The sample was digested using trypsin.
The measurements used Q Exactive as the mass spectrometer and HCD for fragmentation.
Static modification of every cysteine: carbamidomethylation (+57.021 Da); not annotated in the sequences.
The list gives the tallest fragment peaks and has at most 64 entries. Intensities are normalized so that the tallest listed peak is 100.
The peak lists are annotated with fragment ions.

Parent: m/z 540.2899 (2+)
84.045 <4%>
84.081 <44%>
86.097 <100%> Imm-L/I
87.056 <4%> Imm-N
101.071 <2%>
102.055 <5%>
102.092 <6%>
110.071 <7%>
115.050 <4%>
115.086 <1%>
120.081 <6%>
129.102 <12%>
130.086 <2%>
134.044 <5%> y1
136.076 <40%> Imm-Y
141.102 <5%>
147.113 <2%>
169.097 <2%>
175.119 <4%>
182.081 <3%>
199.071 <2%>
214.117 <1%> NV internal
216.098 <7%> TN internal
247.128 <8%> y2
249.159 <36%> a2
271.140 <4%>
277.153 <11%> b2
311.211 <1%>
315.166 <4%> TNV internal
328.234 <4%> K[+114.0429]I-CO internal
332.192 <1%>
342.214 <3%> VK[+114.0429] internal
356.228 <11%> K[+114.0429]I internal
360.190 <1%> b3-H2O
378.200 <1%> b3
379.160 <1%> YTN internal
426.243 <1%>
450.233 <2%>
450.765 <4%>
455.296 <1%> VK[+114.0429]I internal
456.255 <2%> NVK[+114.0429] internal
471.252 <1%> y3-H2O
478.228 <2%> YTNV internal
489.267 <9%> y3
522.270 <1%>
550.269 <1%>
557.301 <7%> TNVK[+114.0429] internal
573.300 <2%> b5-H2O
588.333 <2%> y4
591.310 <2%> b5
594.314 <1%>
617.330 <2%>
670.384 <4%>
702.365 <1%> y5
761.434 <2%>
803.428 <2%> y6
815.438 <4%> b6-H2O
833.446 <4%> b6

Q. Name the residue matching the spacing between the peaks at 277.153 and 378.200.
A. The step is 101.047; threonine (T) has residue mass 101.048 and matches it.

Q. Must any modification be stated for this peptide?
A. Yes, it is modified: a diglycine remnant of ubiquitin on K6.

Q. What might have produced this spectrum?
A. IYTNVK[+114.0429]ID
Certainty: 99%
Not ruled out: nothing close

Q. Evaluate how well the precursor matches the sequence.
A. The error is -0.6 ppm relative to the theoretical m/z of 540.2902.

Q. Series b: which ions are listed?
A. b2, b3, b5 and b6.

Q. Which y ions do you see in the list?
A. y1, y2, y3, y4, y5 and y6.

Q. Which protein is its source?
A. Transmembrane 9 superfamily member 3 (Tm9sf3, Q9ET30), residues 580 to 587.